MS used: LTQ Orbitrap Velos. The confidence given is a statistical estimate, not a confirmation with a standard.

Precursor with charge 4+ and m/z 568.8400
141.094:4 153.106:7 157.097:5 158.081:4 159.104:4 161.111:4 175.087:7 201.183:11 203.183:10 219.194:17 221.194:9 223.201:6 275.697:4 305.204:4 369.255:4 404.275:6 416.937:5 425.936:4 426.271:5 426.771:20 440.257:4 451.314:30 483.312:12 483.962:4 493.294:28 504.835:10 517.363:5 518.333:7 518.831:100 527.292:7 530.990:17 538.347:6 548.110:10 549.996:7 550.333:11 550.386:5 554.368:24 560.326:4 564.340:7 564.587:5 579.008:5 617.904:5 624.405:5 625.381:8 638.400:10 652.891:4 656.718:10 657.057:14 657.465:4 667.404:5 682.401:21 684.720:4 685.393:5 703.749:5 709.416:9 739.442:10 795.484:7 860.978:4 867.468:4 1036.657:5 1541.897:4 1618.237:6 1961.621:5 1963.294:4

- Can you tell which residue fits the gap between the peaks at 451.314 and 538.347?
  The step is 87.033; serine (S) has residue mass 87.032 and matches it.

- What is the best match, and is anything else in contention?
  #1 [+304.2054]-K[+304.2054]GLLDREGP[+15.9949]GSSK[+304.2054] (confident, 99%)

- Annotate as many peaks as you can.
  y1 +K[+304.2054] = 451.314 | y2 +S = 538.347 | y3 +S = 625.381 | y4 +G = 682.401 | b1(2+) +[+304.2054]-K[+304.2054] = 369.255 | b8(2+) = 739.442 | b8(3+) = 493.294 | b9(3+) +P[+15.9949] = 530.990 | b10(3+) +G = 549.996 | b11(3+) +S = 579.008 | y8-18(2+) = 560.326 | prec-18(4+) = 564.340 | prec-17(4+) = 564.587 | b10(3+) iso1 = 550.333